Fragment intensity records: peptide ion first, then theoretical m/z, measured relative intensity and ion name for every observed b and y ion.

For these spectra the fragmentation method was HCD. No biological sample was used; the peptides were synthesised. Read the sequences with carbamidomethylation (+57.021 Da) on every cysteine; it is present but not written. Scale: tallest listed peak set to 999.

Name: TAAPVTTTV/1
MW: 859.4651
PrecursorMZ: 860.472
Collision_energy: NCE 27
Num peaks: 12
173.092 20 b2
219.134 50 y2
244.129 50 b3
320.182 10 y3
341.182 90 b4
421.229 90 y4
440.250 270 b5
541.298 200 b6
617.350 999 y6
642.346 160 b7
688.388 250 y7
743.393 80 b8

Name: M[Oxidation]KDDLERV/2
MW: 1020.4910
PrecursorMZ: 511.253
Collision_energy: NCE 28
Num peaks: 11
274.187 111 y2
276.138 185 b2
391.165 74 b3
403.230 111 y3
437.735 74 y7^2+
452.713 111 b7^2+
506.192 74 b4
516.314 185 y4
631.341 296 y5
746.368 999 y6
874.463 111 y7

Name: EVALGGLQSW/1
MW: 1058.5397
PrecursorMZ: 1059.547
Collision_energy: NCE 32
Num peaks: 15
205.097 410 y1
229.118 360 b2
292.129 300 y2
300.155 999 b3
413.239 160 b4
420.188 330 y3
470.261 140 b5
527.282 709 b6
533.272 40 y4
640.366 310 b7
647.315 80 y6
760.399 110 y7
768.425 120 b8
831.436 50 y8
855.457 70 b9

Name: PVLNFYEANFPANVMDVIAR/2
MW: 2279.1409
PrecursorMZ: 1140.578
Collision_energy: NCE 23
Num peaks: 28
175.119 90 y1
197.128 60 b2
246.156 140 y2
310.213 90 b3
359.240 150 y3
424.255 130 b4
458.309 90 y4
571.324 190 b5
573.336 70 y5
704.376 120 y6
734.387 140 b6
803.444 40 y7
863.430 160 b7
917.487 100 y8
934.467 150 b8
985.975 20 y17^2+
988.524 20 y9
1042.517 80 y18^2+
1048.510 150 b9
1085.577 999 y10
1195.578 360 b10
1232.646 280 y11
1346.688 190 y12
1363.668 20 b12
1417.726 170 y13
1546.768 90 y14
1576.779 10 b14
1709.832 50 y15

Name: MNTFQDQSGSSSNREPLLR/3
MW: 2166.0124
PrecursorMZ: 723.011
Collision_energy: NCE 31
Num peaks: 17
175.119 240 y1
246.091 426 b2
347.138 259 b3
492.783 19 y8^2+
494.207 19 b4
498.340 185 y4
536.299 37 y9^2+
579.815 55 y10^2+
608.326 166 y11^2+
627.382 37 y5
651.842 351 y12^2+
715.871 740 y13^2+
773.384 888 y14^2+
837.414 999 y15^2+
910.948 684 y16^2+
961.472 647 y17^2+
1018.493 240 y18^2+

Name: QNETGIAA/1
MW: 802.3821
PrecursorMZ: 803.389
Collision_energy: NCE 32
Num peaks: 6
243.109 756 b2
274.176 513 y3
372.151 999 b3
473.199 459 b4
530.221 864 b5
643.305 621 b6

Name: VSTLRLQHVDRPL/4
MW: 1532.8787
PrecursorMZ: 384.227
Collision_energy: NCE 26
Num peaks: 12
187.108 10 b2
368.709 50 y6^2+
385.256 20 y3
449.933 160 y11^3+
468.275 30 b8^2+
478.944 999 y12^3+
500.283 100 y4
567.331 20 y9^2+
599.351 90 y5
623.873 80 y10^2+
674.396 20 y11^2+
736.410 20 y6

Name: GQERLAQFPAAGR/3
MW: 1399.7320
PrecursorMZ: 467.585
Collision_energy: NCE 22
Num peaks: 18
186.087 40 b2
236.137 500 y5^2+
303.178 40 y3
309.672 80 y6^2+
328.180 30 b6^2+
374.215 110 y4
392.209 160 b7^2+
465.743 200 b8^2+
471.267 999 y5
514.270 20 b9^2+
543.812 20 y10^2+
584.315 10 b5
608.333 120 y11^2+
618.336 150 y6
655.352 60 b6
746.394 20 y7
783.411 270 b7
930.479 180 b8

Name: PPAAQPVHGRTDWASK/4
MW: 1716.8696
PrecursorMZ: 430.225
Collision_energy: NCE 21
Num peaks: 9
409.879 143 b12^3+
418.551 143 y11^3+
460.733 71 y8^2+
465.246 285 b5
491.261 71 y4
524.595 143 b15^3+
529.262 714 y9^2+
540.946 999 y15^3+
627.323 285 y11^2+

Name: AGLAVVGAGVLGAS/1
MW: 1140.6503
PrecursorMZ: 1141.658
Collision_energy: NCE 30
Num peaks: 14
242.150 310 b3
313.187 539 b4
347.193 180 y4
412.255 929 b5
511.324 410 b6
568.345 340 b7
631.341 220 y8
639.382 300 b8
696.404 999 b9
730.409 170 y9
795.472 519 b10
908.556 70 b11
965.578 110 b12
1036.615 40 b13

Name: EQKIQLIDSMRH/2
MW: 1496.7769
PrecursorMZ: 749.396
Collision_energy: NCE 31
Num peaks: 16
156.077 470 y1
258.108 190 b2
312.178 60 y2
386.203 70 b3
499.287 310 b4
530.250 420 y4
620.845 320 y10^2+
627.346 70 b5
645.277 300 y5
671.861 160 b11^2+
684.874 110 y11^2+
758.361 400 y6
871.445 410 y7
999.504 999 y8
1112.588 450 y9
1240.683 170 y10